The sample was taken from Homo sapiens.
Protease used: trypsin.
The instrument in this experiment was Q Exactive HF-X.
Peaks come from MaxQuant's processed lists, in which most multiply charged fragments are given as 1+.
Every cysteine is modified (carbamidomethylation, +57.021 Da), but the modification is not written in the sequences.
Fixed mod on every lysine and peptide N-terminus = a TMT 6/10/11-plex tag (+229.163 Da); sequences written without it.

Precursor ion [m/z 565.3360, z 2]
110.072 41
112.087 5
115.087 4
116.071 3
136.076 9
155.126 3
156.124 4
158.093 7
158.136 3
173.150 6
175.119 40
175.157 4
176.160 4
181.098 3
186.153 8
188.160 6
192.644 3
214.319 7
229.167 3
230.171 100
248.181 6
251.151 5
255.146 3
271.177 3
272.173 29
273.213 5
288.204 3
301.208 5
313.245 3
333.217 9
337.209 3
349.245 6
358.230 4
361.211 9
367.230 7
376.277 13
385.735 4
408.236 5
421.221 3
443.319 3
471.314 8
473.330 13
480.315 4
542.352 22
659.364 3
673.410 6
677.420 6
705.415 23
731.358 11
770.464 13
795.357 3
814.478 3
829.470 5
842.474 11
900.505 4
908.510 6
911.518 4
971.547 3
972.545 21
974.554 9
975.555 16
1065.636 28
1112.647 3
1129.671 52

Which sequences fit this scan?
AGLAYHLR
How sure: high, 99%

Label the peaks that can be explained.
H immonium: 110.072
R-NH3 immonium: 112.087
Y immonium: 136.076
y1-NH3+: 158.093
y1+: 175.119
tag ion: 230.171
y2-NH3+: 271.177
a1+: 273.213
y2+: 288.204
b1+: 301.208
b2+: 358.230
y3-NH3+: 408.236
a3+: 443.319
b3+: 471.314
b4+: 542.352
y5+: 659.364
a5+: 677.420
b5+: 705.415
a6+: 814.478
y7+: 829.470
b6+: 842.474
parent+: 1129.671

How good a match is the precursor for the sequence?
Calculated m/z 565.3376 implies an error of -2.8 ppm.

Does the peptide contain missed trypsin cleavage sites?
Count: 0.

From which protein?
Zinc finger protein 512 (ZNF512, Q96ME7), residues 300 to 307.